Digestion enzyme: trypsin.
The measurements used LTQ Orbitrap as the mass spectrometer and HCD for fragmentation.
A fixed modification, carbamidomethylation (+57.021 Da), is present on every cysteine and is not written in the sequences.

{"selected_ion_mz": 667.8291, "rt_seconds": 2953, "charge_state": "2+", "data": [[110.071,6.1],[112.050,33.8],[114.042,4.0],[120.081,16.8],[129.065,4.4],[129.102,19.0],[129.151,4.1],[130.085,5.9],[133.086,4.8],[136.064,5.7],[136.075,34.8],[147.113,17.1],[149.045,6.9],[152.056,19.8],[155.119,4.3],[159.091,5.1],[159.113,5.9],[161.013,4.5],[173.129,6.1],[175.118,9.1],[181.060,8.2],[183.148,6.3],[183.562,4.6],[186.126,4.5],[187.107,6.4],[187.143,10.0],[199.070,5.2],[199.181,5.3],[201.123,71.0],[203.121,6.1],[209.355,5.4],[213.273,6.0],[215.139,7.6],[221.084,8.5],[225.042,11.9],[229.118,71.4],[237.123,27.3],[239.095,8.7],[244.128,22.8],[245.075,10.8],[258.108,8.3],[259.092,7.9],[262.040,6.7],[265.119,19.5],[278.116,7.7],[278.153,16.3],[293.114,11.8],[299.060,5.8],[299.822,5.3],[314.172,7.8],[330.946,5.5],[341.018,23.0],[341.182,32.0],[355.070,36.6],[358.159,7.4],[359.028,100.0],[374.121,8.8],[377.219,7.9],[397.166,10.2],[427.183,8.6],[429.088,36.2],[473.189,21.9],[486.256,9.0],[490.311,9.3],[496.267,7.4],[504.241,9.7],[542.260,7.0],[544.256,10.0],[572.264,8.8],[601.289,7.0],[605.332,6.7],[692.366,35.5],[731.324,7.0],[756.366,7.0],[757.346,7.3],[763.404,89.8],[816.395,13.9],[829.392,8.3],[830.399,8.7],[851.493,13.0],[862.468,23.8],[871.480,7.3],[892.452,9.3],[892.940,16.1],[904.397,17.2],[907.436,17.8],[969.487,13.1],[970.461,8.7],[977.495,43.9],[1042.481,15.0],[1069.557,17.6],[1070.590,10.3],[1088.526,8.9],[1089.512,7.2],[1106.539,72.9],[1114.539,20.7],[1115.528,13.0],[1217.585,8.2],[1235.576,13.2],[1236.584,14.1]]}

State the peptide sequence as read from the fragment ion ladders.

The precursor m/z of 667.8291 at charge 2+ translates to a neutral mass of 1333.644 Da.

From the C-terminus, the y series, with water plus one proton (19.018) as its origin:
y1 147.113: +128.095 = K
y2 278.153: +131.040 = M
y3 377.219: +99.066 = V
y4 490.311: +113.092 = L/I
y5 605.332: +115.021 = D
y6 692.366: +87.034 = S
y7 763.404: +71.038 = A
y8 862.468: +99.064 = V
y9 977.495: +115.027 = D
y10 1106.539: +129.044 = E
y11 1235.576: +129.037 = E
Mass difference, last y ion to MH+: 99.07 = V

Stepping through the b ions from the N-terminus, beginning from a proton (1.007):
b2 229.118: +228.111 = a gap consistent with D + L/I, or E + V, or M + P
b3 358.159: +129.041 = E
b4 473.189: +115.030 = D
b5 572.264: +99.075 = V

Answer: the peptide is VEEDVASDLVMK, with calculated mass 1333.644 Da. The mass differences alone cannot distinguish L from I.

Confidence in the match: 99%
Labelled peaks: 129.102 (y1-H2O); 130.085 (y1-NH3); 147.113 (y1); 201.123 (a2); 229.118 (b2); 278.153 (y2); 358.159 (b3); 374.121 (int(EED)); 377.219 (y3); 473.189 (b4); 490.311 (y4); 572.264 (b5); 605.332 (y5); 692.366 (y6); 763.404 (y7); 862.468 (y8); 977.495 (y9); 1088.526 (y10-H2O); 1089.512 (y10-NH3); 1106.539 (y10); 1217.585 (y11-H2O); 1235.576 (y11); 1236.584 (y11+i)